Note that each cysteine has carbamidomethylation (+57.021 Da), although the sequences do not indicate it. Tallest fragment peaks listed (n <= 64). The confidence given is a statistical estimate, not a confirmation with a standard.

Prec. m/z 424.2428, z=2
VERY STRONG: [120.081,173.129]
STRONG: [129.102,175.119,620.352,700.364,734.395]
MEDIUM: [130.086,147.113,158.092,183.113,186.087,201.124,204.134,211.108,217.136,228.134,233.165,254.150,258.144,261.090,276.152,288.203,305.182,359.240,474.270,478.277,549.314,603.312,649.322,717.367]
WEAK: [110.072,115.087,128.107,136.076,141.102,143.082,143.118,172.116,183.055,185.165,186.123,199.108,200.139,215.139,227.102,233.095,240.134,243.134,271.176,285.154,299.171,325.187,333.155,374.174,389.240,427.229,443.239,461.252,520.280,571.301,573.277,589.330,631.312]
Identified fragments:
- y(1), 175.119
- y(2), 288.203
- y(3), 478.277
- y(4), 549.314
- y(5), 620.352
- y(6), 734.395
- b(2), 228.134
- b(3), 299.171
- y(1)-NH3, 158.092
- y(3)-NH3, 461.252
- y(6)-NH3, 717.367
- b(2)-NH3, 211.108
- a(2), 200.139
- a(3), 271.176
- int AAW(+3.99), 333.155
Putative peptide: LNAAW(+3.99)LR
Estimated confidence: 85%
Other possibilities: another sequence or form, probability 15%
Molecular formula: C38H62N12O10
Theoretical neutral mass: 846.4712 Da
Precursor mass error: -0.2 ppm
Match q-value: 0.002

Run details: The study covers Spodoptera frugiperda and Trichoplusia ni. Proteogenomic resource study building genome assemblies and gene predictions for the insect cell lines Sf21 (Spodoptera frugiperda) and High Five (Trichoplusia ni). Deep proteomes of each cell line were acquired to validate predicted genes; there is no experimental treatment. The peptides result from digestion with trypsin. The software merged each recognised isotope cluster into one peak at charge 1.